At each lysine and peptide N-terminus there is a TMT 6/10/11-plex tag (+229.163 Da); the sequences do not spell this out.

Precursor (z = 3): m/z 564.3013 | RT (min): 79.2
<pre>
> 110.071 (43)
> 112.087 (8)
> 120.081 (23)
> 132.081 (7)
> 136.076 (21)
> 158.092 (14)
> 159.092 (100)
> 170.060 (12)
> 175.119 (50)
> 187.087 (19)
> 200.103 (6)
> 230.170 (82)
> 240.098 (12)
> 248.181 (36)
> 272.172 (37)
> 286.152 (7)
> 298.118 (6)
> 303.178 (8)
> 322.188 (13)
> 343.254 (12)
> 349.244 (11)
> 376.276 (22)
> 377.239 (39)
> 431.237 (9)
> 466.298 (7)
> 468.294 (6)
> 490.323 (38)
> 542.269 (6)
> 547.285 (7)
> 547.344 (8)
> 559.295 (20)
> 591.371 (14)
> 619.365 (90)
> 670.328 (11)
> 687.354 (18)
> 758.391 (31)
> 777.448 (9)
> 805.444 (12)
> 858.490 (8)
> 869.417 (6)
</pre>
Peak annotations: 175.12 y_1, 303.18 y_2, 431.24 y_3, 559.30 y_4, 687.35 y_5, 758.39 y_6, 377.24 b_1, 490.32 b_2, 619.37 b_3, 805.44 b_4, 158.09 y_1-NH3, 286.15 y_2-NH3, 542.27 y_4-NH3, 670.33 y_5-NH3, 869.42 y_7-NH3, 349.24 a_1, 591.37 a_3, 777.45 a_4, 200.10 int(QA), 112.09 imm(R-NH3), 120.08 imm(F), 159.09 imm(W), 230.17 tag ion
Proposed peptide: FLEWQAQQQQR
Conf.: almost certain, 99%
Alternative assignments: none in contention
Mods: only the fixed ones
Molecular formula: C73[13C]4H116N21[15N]O21
Calculated monoisotopic mass: 1689.8790 Da
Matched intensity: 69%
Cleavages seen: 10 of 10
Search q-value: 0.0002
Source protein: Max-binding protein MNT (MNT, Q99583)
Protein positions: 12-22
Species: Homo sapiens
Neutral mass: 1689.882 Da
Residues the ladder does not order: none

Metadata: The sample was taken from Homo sapiens. Conditions of this sample: strain: HUDEP2; material: cells; mixed conditions: wild type and HBB knockout. The peptides result from digestion with trypsin. The measurements used LTQ Orbitrap as the mass spectrometer and HCD for fragmentation.